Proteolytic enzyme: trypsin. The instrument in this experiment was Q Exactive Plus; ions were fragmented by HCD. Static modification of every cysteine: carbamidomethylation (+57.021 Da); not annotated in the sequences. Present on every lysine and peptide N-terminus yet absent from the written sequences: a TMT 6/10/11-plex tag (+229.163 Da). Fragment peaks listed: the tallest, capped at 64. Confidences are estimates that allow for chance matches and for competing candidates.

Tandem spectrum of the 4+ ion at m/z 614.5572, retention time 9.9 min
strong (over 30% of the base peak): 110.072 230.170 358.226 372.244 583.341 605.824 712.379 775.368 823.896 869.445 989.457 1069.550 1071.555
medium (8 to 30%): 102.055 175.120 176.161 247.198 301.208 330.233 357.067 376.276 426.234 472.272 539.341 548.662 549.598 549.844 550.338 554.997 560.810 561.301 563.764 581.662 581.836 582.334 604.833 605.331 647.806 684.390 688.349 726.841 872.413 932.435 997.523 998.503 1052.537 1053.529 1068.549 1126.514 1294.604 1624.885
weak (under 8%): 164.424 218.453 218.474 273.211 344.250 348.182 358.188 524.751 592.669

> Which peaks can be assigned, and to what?
| m/z | ion |
|---|---|
| 175.120 | y(1) +R |
| 932.435 | y(8) |
| 989.457 | y(9) +G |
| 1126.514 | y(10) +H |
| 563.764 | y(10)(2+) |
| 1294.604 | y(12) +PA |
| 647.806 | y(12)(2+) |
| 726.841 | y(14)(2+) +SA |
| 775.368 | y(15)(2+) +P |
| 823.896 | y(16)(2+) +P |
| 549.598 | y(16)(3+) |
| 872.413 | y(17)(2+) +P |
| 301.208 | b(1) +A |
| 372.244 | b(2) +A |
| 583.341 | b(4) +PN |
| 712.379 | b(5) +E |
| 273.211 | a(1) |
| 344.250 | a(2) |
| 684.390 | a(5) |
| 102.055 | imm. E |
| 110.072 | imm. H |
| 230.170 | cleaved tag |

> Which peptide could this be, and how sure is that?
AAPNEPPPSAPAHGAAQQCAQR, 99%

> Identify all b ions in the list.
b1, b2, b4 and b5.

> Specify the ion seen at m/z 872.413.
m/z 872.413 is assigned as y(17)(2+), that is, the last 17 residues (PPPSAPAHGAAQQCAQR), charge 2+.